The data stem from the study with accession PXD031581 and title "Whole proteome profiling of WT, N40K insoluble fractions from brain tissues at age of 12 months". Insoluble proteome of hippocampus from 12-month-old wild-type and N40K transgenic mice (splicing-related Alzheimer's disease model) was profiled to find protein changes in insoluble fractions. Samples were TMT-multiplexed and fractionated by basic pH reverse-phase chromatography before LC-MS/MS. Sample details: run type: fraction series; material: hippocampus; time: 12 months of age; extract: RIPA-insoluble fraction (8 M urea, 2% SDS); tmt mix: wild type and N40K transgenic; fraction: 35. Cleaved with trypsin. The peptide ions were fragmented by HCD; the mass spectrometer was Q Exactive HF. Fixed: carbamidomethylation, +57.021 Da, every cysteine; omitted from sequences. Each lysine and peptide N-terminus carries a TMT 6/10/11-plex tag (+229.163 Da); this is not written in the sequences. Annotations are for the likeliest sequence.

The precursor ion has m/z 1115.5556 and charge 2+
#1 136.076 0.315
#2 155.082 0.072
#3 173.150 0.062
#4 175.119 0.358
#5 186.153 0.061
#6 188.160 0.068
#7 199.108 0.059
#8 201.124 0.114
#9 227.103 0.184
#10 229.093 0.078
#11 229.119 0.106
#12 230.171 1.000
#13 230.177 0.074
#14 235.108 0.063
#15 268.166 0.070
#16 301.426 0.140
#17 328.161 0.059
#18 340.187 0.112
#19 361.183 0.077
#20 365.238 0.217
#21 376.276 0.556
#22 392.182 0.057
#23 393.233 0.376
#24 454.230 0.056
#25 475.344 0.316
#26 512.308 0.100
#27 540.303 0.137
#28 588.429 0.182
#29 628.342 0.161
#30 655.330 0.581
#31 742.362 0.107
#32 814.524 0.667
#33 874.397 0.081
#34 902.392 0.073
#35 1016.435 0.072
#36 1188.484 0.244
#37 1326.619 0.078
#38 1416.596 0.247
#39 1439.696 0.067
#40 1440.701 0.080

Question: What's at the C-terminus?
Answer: Lysine, K.

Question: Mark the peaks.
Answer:
  376.28 y1 +K
  475.34 y2 +V
  588.43 y3 +I
  814.52 y5 +PE
  393.23 b1 +Y
  540.30 b2 +F
  655.33 b3 +D
  742.36 b4 +S
  902.39 b5 +C
  1016.44 b6 +N
  1188.48 b8 +GD
  1416.60 b10 +LD
  365.24 a1
  512.31 a2
  874.40 a5
  199.11 int(PE-28)
  201.12 int(DL-28)
  227.10 int(PE)
  229.12 int(DL)
  340.19 int(PEI)
  136.08 Y immonium
  230.17 tag ion

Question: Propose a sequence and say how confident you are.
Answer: {"YFDSCNGDLDPEIVK": "90%"}

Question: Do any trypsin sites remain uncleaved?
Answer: It has none.